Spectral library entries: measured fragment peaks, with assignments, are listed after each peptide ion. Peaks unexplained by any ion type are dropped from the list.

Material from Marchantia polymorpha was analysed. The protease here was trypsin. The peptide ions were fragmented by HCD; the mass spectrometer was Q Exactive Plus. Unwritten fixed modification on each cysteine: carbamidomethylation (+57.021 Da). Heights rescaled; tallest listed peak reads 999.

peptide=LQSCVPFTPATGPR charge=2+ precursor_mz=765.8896
101.071|37 imm(Q)
171.113|31 int(TP-28)
175.119|100 y1
199.106|71 int(TP)
225.122|84 b2-17
242.149|200 b2
248.070|69 int(SC)
256.129|84 int(TGP)
329.183|46 b3
347.136|65 int(SCV)
471.200|26 b4-18
472.251|24 y9^2
489.209|32 b4
570.269|24 b5-18
588.279|25 b5
598.329|96 y6
699.375|32 y7
926.471|23 y9-17
943.497|999 y9
1042.564|72 y10
1202.578|47 b11
1289.627|246 y12
Match confidence: very high

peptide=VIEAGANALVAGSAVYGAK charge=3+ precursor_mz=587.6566
102.055|71 imm(E)
129.102|253 y1-18
130.086|68 y1-17
136.075|229 imm(Y)
143.118|126 int(VA-28)
147.112|265 y1
171.112|130 int(VA)
185.164|859 a2
186.087|78 int(AN)
198.087|72 int(AGS-18)
201.122|60 y2-17
213.159|404 b2
216.097|62 int(AGS)
218.149|68 y2
243.108|90 int(GAN)
263.138|66 int(VY)
275.170|258 y3
314.143|87 int(AGAN)
315.165|57 int(VAGS)
342.201|72 b3
438.233|459 y4
537.301|169 y5
541.297|87 b6
608.335|131 y6
655.340|255 b7
695.369|173 y7
708.360|80 b8-18
709.346|138 b8-17
726.374|596 b8
752.390|885 y8
822.429|79 b9-17
823.427|999 y9
839.453|163 b9
922.494|507 y10
1035.571|109 y11
Match confidence: very high

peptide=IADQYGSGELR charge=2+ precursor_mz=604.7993
101.071|74 imm(Q)
136.075|29 imm(Y)
157.133|485 a2
175.118|114 y1
185.128|445 b2
187.071|77 int(AD)
216.097|30 int(DQ-28)
244.092|259 int(DQ)
264.133|24 int(QY-28)
288.202|173 y2
292.128|25 int(QY)
300.154|141 b3
315.129|155 int(ADQ)
400.217|22 y3-17
407.154|30 int(DQY)
428.212|86 b4
446.219|73 y8-18^2
474.266|129 y4
478.190|39 int(ADQY)
504.224|35 y9-17^2
561.298|134 y5
563.278|39 a5
573.268|23 b5-18
591.275|42 b5
601.289|22 y6-17
618.319|999 y6
763.372|27 y7-18
781.381|850 y7
892.414|169 y8-17
909.437|244 y8
1007.437|63 y9-17
1024.467|607 y9
1078.473|41 y10-17
1095.501|362 y10
Match confidence: very high